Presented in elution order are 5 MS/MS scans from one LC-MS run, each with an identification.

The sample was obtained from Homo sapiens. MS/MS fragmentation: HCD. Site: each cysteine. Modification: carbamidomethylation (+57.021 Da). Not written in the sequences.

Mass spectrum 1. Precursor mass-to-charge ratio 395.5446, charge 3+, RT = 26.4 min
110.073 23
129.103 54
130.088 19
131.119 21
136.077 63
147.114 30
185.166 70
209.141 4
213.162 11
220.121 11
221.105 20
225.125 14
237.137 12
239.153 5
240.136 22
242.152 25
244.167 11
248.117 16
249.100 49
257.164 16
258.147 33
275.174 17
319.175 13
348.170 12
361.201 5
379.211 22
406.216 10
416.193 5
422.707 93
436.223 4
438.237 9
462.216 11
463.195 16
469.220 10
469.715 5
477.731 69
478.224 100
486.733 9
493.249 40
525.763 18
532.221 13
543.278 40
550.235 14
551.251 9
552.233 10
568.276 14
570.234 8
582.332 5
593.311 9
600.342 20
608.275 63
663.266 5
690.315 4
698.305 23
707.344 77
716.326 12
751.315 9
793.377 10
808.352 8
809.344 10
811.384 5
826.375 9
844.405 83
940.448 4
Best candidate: VLQHVDSMQK
Certainty: high
PTMs: none; Monoisotopic mass: 1183.6019 Da; Order taken from the database: none
Ion assignments:
y1	147.114
y2	275.174
y3	406.216
y4	493.249
y5	608.275
y6	707.344
y7	844.405
y7^2	422.707
y8^2	486.733
y9^2	543.278
b2	213.162
y1-H2O	129.103
y1-NH3	130.088
y2-H2O	257.164
y2-NH3	258.147
y6-NH3	690.315
y8-H2O^2	477.731
y8-NH3^2	478.224
a2	185.166
internal HV-CO	209.141
internal HV	237.137
internal LQ	242.152
internal LQH	379.211
imm(H)	110.073

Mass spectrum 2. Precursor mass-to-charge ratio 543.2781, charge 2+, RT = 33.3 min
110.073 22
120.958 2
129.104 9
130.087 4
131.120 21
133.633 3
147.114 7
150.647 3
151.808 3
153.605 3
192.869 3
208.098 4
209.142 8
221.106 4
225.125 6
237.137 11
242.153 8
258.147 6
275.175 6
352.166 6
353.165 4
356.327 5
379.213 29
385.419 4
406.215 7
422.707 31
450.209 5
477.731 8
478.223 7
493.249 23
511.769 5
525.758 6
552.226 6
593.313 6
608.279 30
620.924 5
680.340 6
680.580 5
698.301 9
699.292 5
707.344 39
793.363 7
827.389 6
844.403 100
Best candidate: LQHVDSMQK
Certainty: high
PTMs: none; Monoisotopic mass: 1084.5335 Da; Order taken from the database: L1-Q2
Ion assignments:
y1	147.114
y2	275.175
y3	406.215
y4	493.249
y5	608.279
y6	707.344
y7	844.403
y7^2	422.707
b2	242.153
b3	379.213
b5	593.313
b6	680.340
y1-H2O	129.104
y1-NH3	130.087
y2-NH3	258.147
y7-NH3	827.389
y8-H2O^2	477.731
y8-NH3^2	478.223
b2-NH3	225.125
b7-H2O	793.363
internal HV-CO	209.142
internal HV	237.137
internal HVD	352.166
imm(H)	110.073

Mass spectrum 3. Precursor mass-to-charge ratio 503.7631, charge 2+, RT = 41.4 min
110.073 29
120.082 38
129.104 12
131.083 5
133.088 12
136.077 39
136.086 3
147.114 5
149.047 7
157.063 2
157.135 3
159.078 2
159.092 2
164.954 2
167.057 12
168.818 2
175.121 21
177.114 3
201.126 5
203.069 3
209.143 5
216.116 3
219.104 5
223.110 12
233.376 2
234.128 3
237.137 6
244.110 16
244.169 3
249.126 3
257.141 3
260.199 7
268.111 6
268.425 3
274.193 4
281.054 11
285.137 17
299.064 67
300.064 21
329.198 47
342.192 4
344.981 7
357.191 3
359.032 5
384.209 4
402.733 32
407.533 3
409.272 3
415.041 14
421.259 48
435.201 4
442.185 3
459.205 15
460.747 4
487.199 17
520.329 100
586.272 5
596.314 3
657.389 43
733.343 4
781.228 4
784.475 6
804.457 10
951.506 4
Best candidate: SDFHVFVR
Certainty: high
PTMs: none; Monoisotopic mass: 1005.5032 Da; Order taken from the database: S1-D2
Ion assignments:
y1	175.121
y2	274.193
y3	421.259
y4	520.329
y5	657.389
y5^2	329.198
y6	804.457
y6^2	402.733
b2	203.069
b4	487.199
b5	586.272
b6	733.343
a4	459.205
internal HV-CO	209.143
internal HV	237.137
internal FH-CO	257.141
internal FH	285.137
internal FHV	384.209
imm(H)	110.073
imm(F)	120.082

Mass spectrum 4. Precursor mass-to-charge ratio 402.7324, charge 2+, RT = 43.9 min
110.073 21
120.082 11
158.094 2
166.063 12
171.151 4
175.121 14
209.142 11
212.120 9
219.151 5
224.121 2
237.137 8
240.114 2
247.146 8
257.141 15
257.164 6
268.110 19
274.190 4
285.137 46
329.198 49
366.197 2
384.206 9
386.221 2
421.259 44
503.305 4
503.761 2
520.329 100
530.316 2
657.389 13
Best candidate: FHVFVR
Certainty: high
PTMs: none; Monoisotopic mass: 803.4442 Da; Order taken from the database: none
Ion assignments:
y1	175.121
y2	274.190
y3	421.259
y4	520.329
y5	657.389
y5^2	329.198
b2	285.137
b3	384.206
y1-NH3	158.094
y2-NH3	257.164
y4-NH3	503.305
b3-H2O	366.197
a2	257.141
internal HV-CO	209.142
internal VF-CO	219.151
internal HV	237.137
internal VF	247.146
imm(H)	110.073
imm(F)	120.082

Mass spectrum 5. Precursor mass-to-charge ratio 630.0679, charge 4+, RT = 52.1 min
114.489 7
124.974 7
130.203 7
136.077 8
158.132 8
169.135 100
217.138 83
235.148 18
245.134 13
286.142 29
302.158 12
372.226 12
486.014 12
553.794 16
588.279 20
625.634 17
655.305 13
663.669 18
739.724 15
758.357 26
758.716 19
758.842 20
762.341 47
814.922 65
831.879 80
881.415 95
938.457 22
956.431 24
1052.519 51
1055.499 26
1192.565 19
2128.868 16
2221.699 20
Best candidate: LMGLDLLVFAHDHVGHGQSEGER
Certainty: fairly high
PTMs: none; Monoisotopic mass: 2516.2230 Da; Order taken from the database: L1-M2, L4-L6, A10-D12, G15-H16, G17-R23
Ion assignments:
y7	762.341
y9	956.431
y10	1055.499
y11	1192.565
y14^2	758.357
y15^2	831.879
y16^2	881.415
y17^3	625.634
b2	245.134
b3	302.158
y11-NH3^2	588.279
a2	217.138
internal GLD	286.142